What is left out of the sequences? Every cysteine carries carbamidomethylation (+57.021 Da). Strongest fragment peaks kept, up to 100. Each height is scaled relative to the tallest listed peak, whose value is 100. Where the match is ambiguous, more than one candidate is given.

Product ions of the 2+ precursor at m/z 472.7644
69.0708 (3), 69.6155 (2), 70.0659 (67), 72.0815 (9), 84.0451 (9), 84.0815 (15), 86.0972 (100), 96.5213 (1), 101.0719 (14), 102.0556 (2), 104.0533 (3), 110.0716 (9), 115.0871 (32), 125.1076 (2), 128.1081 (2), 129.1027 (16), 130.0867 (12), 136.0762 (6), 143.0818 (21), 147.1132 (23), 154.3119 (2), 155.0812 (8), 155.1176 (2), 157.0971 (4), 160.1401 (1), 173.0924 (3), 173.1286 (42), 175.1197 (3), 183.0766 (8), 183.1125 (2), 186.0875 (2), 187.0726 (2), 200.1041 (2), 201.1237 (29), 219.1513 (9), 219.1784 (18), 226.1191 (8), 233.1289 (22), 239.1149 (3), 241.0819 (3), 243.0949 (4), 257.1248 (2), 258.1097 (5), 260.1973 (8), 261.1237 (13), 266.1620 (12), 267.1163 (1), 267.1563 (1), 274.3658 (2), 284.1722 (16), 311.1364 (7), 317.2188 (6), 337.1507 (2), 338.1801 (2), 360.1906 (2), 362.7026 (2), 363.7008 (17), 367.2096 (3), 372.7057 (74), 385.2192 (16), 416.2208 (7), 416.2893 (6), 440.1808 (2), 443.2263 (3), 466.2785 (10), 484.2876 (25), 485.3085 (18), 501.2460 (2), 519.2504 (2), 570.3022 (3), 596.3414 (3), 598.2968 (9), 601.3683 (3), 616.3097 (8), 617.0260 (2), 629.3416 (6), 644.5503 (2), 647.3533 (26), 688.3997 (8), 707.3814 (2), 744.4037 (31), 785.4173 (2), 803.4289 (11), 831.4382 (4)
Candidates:
1. ISPYVTHK, probability 99%
Modified residues: none
Chemical formula: C44H69N11O12
Calculated mass: 943.5127 Da
Precursor mass error: +1.6 ppm
Share of listed intensity explained: 69%
Bonds covered: 7 of 7
From protein: Pyruvate carboxylase (Pcb, Q0E9E2)
Protein's organism: Drosophila melanogaster
Observed mass: 943.514 Da
Order taken from the database: none
Ions assigned: immonium P = 70.0659, immonium V = 72.0815, immonium K-NH3 = 84.0815, immonium L/I = 86.0972, immonium H = 110.0716, y1-H2O = 129.1027, y1-NH3 = 130.0867, immonium Y = 136.0762, y1 = 147.1132, a2 = 173.1286, b2-H2O = 183.1125, b2 = 201.1237, int(PY-CO) = 233.1289, int(TH) = 239.1149, int(PY) = 261.1237, y2-H2O = 266.1620, y2 = 284.1722, int(VTH) = 338.1801, int(PYV) = 360.1906, y6-H2O(2+) = 363.7008, y3-H2O = 367.2096, y6(2+) = 372.7057, y3 = 385.2192, y7(2+) = 416.2208, b4-H2O = 443.2263, y4-H2O = 466.2785, y4 = 484.2876, int(YVTH) = 501.2460, int(PYVTH) = 598.2968, y5-H2O = 629.3416, y5 = 647.3533, y6 = 744.4037, y7 = 831.4382

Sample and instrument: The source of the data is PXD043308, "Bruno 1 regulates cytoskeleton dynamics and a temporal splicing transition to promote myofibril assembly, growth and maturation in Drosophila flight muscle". The biological material was derived from Drosophila melanogaster. Dissected flight muscle (30 flies per sample) processed with iST kit (trypsin); peptides separated on 25 cm C18 nanoLC column, 100 min gradient; Q Exactive HF, data-dependent top-10 acquisition, label-free. Sample conditions: material: flight muscle. Protein digestion was performed with trypsin. The peptide ions were fragmented by HCD; the mass spectrometer was Q Exactive HF.